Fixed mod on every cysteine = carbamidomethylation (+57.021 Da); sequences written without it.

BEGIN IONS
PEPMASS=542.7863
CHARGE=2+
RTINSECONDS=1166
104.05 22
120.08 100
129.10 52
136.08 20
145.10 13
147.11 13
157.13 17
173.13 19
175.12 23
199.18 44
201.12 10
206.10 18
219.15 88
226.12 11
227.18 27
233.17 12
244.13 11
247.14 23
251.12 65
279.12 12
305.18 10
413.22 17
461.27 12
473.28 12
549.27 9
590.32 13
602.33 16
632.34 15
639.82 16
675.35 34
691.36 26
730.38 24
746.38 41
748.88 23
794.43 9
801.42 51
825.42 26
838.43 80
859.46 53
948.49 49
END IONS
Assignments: 120.08 is immonium F, 129.10 is y1-H2O, 147.11 is y1, 201.12 is y2-NH3, 219.15 is a2, 226.12 is int. GVS-H2O, 244.13 is int. GVS, 247.14 is b2, 305.18 is y3, 461.27 is y5, 590.32 is y6, 691.36 is y7, 838.43 is y8
Assignment: FVFTEGVSAK - near certain, 99%
Modified residues: none
Calculated monoisotopic mass: 1083.5601 Da
Matched intensity: 40%
Protein match: Outer membrane protein assembly factor BamA (bamA, Q9KPW0)
Residues: 167-176
Species: Vibrio cholerae
Neutral mass: 1083.558 Da

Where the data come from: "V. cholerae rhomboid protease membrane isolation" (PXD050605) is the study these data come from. The sample analysed here came from Vibrio cholerae O1 biovar El Tor str. N16961. Cells lysed by French Press, membranes pelleted by ultracentrifugation, SDS-PAGE gel cut into 10 bands, in-gel trypsin digestion, nanoLC-MS/MS on Orbitrap Fusion Lumos, data-dependent acquisition. The enzyme used for digestion was trypsin. Instrument of acquisition: Orbitrap Fusion Lumos.